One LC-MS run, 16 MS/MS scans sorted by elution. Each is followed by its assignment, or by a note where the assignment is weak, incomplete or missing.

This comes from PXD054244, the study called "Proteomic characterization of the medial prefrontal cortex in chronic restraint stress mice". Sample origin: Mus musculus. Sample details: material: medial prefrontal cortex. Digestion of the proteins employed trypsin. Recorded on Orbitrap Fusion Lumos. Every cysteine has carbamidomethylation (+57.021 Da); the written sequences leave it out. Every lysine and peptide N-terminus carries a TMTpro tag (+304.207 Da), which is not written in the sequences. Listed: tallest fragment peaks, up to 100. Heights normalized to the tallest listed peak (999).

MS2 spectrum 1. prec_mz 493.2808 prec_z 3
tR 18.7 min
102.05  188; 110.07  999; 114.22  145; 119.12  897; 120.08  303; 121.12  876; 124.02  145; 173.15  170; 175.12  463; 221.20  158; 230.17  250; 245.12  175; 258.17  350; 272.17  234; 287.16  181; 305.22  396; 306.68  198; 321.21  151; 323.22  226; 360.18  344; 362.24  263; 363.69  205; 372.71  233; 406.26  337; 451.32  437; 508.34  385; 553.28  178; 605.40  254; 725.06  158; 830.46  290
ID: THSNEPGK [good, 85%] or other [speculative, 15%]
Mass error: +1.6 ppm | Matched intensity: 38%
Assigned peaks:
- E immonium, 102.05
- H immonium, 110.07
- b2²⁺, 272.17
- whole tag, 305.22
- b3-H2O²⁺, 306.68
- b4²⁺, 372.71
- b1, 406.26
- y1, 451.32
- y2, 508.34
- y3, 605.40

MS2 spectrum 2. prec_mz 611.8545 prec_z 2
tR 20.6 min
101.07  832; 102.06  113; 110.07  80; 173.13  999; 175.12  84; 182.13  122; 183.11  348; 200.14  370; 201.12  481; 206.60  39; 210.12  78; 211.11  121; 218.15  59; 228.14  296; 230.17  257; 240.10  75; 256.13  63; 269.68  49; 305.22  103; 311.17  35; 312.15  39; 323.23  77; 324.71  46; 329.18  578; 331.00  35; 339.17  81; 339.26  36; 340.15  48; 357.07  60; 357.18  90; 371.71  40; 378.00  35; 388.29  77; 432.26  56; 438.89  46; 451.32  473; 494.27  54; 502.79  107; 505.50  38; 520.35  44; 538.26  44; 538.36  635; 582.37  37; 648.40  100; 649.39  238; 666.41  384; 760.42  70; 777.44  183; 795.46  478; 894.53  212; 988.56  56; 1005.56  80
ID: unknown

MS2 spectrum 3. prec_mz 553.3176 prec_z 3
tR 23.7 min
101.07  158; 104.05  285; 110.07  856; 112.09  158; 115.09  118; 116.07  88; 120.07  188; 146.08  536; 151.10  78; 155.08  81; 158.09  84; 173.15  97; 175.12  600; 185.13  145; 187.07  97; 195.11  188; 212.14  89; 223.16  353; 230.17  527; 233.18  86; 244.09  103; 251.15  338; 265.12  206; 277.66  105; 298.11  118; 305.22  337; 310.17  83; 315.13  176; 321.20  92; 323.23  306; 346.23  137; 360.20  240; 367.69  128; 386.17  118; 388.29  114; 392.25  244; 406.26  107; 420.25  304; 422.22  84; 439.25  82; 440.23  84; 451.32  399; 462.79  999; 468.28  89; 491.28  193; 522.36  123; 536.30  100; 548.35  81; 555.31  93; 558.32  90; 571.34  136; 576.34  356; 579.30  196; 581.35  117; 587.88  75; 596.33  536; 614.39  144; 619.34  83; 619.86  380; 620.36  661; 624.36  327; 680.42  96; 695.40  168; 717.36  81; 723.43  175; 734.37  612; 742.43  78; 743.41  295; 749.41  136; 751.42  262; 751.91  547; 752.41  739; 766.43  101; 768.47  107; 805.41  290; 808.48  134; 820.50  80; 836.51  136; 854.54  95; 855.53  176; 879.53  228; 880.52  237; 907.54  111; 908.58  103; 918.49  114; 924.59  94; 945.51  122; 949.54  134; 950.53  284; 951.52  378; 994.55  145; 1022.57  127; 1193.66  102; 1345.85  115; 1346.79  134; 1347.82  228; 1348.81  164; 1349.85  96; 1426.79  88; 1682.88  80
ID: DSLETNIHRIR [fair, 75%] or other [speculative, 25%]
Assigned peaks:
- H immonium, 110.07
- R-NH3 immonium, 112.09
- y1-NH3, 158.09
- y1, 175.12
- whole tag, 305.22
- a1, 392.25
- b1, 420.25
- y9²⁺, 576.34
- y4, 581.35
- y10²⁺, 619.86
- b3, 620.36
- b10²⁺, 742.43
- b4, 749.41
- y6, 808.48

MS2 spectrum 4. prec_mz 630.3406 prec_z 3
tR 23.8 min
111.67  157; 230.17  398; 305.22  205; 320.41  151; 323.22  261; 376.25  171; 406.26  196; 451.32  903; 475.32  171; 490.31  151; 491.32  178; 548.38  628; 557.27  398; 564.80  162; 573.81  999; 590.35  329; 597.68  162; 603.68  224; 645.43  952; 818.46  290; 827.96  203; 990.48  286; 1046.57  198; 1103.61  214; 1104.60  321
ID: unassigned

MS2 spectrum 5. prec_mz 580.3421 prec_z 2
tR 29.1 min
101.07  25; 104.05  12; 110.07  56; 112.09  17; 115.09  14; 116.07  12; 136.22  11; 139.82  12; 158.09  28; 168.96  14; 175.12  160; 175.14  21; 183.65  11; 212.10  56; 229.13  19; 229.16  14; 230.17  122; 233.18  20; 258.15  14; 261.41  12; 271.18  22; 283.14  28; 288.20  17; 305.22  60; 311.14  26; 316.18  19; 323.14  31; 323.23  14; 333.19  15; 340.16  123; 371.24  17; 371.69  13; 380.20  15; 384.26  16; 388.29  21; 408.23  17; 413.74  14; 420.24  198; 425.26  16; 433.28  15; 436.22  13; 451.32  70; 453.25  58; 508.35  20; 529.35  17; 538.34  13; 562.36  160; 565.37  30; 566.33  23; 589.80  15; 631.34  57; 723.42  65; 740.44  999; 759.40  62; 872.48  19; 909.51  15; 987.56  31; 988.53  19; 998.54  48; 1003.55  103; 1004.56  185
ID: DPNQLIR [fair, 75%] or other [speculative, 25%]
Assigned peaks:
- Q immonium, 101.07
- R-NH3 immonium, 112.09
- y1-NH3, 158.09
- y1, 175.12
- int. PN, 212.10
- y2-NH3, 271.18
- y2, 288.20
- whole tag, 305.22
- int. PNQ, 340.16
- y3-NH3, 384.26
- b1, 420.24
- int. PNQL, 453.25
- y4, 529.35
- int. PNQLI, 566.33
- b3, 631.34
- y6-NH3, 723.42
- y6, 740.44
- b4, 759.40
- b5, 872.48

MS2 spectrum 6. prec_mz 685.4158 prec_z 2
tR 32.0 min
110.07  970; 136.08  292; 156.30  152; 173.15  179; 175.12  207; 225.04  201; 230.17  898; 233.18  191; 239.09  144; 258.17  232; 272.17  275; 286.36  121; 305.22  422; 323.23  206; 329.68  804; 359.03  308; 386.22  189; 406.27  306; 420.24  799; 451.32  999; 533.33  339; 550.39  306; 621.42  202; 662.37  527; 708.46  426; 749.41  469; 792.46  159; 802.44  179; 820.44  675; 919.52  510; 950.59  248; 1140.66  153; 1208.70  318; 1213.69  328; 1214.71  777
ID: DLESAVK [tentative, 45%] or LDESAVK [speculative, 20%] or other [speculative, 35%]
Two adjacent residues could be the other way round.
Assigned peaks (top candidate):
- whole tag, 305.22
- b1, 420.24
- y1, 451.32
- b2, 533.33
- y2, 550.39
- y3, 621.42
- b3, 662.37
- y4, 708.46
- b4, 749.41
- b5-H2O, 802.44
- b5, 820.44
- b6, 919.52
- y6, 950.59

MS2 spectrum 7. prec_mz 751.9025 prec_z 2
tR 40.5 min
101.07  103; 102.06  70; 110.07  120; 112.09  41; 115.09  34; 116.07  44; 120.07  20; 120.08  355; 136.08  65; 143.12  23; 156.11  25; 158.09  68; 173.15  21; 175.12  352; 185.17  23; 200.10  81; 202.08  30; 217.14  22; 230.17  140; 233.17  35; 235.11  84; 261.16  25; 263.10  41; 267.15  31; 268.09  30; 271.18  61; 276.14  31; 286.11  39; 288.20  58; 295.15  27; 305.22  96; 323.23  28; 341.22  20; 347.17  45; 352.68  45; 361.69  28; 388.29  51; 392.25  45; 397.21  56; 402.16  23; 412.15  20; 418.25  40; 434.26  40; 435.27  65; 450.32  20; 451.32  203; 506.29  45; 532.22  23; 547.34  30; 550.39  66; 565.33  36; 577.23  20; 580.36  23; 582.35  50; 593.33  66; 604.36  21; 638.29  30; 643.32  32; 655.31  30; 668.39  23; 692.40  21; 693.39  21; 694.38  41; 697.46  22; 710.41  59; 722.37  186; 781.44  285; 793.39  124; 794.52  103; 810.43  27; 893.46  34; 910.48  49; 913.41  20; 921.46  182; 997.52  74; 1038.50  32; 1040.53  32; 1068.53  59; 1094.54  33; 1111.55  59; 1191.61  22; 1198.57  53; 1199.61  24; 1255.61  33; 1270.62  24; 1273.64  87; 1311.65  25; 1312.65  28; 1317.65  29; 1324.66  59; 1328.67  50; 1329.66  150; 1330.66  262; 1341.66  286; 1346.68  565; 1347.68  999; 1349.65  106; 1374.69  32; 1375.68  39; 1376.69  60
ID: SNSEAQFFLR [good, 90%]
Mass error: +3.6 ppm | Matched intensity: 37%
Assigned peaks:
- Q immonium, 101.07
- E immonium, 102.06
- R-NH3 immonium, 112.09
- F immonium, 120.08
- y1-NH3, 158.09
- y1, 175.12
- y2-NH3, 271.18
- y2, 288.20
- whole tag, 305.22
- int. AQF, 347.17
- b1, 392.25
- int. NSEA, 402.16
- y3-NH3, 418.25
- y3, 435.27
- b2, 506.29
- a3, 565.33
- y4, 582.35
- b3, 593.33
- y5, 710.41
- b4, 722.37
- y6, 781.44
- b5, 793.39
- y7-NH3, 893.46
- y7, 910.48
- b6, 921.46
- y8, 997.52
- b7, 1068.53
- y9-NH3, 1094.54
- y9, 1111.55
- b8-NH3, 1198.57
- b9-NH3, 1311.65
- b9-NH3 13C, 1312.65
- b9, 1328.67

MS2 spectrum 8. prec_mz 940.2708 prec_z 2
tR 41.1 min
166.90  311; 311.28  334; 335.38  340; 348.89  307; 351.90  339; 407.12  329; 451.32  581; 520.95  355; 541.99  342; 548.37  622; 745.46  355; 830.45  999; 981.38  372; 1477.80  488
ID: not identified

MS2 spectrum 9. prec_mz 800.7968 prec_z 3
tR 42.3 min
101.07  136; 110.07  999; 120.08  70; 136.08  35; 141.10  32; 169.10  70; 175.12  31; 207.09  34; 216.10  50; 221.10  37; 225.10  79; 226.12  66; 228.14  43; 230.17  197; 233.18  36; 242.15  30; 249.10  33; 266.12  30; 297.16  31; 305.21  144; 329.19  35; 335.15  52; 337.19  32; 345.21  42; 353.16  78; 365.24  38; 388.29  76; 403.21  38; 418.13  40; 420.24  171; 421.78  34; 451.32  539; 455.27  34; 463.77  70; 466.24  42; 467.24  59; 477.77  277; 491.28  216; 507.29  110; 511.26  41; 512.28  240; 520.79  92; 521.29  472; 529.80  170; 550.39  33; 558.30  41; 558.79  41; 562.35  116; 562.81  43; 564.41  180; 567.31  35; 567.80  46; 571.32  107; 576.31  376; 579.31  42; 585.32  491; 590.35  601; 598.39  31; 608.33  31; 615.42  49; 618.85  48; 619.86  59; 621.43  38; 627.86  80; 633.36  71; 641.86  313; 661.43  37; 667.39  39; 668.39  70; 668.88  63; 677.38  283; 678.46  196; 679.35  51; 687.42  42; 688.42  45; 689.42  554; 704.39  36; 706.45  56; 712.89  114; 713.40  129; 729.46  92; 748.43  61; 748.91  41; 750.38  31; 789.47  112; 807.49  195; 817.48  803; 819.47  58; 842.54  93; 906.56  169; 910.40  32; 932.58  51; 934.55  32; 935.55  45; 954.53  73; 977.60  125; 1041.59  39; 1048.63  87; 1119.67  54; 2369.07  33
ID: unknown

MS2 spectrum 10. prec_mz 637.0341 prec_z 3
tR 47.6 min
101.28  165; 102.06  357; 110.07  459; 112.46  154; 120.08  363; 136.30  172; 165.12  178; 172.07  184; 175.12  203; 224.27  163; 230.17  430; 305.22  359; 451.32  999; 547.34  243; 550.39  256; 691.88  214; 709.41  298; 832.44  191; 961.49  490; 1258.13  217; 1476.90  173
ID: none found

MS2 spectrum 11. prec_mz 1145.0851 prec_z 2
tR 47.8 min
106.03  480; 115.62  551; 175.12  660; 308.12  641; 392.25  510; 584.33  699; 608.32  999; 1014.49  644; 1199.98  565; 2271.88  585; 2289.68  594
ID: SSEPVQLTEAETEYFVR [good, 90%]
Mass error: +2.6 ppm | Matched intensity: 51%
Assigned peaks:
- y1, 175.12
- b1, 392.25
- y4, 584.33
- b3, 608.32
- y8, 1014.49

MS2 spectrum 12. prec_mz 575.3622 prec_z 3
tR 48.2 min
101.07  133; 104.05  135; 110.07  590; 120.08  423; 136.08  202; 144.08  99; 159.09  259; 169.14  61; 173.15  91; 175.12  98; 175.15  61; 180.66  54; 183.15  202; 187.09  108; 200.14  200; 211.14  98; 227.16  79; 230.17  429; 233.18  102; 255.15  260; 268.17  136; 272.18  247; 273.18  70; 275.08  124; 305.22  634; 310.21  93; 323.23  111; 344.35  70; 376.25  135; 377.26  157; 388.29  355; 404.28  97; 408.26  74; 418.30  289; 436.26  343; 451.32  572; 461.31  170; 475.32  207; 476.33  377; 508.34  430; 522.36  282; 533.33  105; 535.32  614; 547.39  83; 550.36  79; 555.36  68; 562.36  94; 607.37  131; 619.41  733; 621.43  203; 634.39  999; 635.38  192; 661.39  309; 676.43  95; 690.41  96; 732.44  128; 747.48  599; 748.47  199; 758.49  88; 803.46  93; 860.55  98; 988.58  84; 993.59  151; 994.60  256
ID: not identified

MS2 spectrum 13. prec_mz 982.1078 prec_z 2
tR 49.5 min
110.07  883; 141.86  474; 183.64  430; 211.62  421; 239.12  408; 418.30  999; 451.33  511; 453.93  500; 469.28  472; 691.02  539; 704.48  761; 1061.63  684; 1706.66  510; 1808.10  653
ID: not identified

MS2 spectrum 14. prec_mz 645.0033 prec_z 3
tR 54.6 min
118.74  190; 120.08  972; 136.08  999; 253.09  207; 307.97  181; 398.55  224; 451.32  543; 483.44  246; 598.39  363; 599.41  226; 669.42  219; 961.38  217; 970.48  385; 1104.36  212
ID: unassigned

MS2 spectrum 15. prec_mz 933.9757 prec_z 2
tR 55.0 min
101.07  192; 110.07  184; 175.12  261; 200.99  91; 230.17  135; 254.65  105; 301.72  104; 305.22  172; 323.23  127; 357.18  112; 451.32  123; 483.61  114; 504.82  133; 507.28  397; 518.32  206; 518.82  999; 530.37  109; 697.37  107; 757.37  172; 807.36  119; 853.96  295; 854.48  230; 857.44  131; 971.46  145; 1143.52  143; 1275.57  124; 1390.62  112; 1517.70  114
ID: no reliable match

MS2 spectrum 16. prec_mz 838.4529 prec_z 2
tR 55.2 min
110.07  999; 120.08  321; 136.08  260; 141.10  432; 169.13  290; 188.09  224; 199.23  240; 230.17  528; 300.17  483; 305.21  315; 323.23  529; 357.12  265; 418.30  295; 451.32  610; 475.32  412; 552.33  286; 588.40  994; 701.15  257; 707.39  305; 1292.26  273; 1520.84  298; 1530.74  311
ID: unknown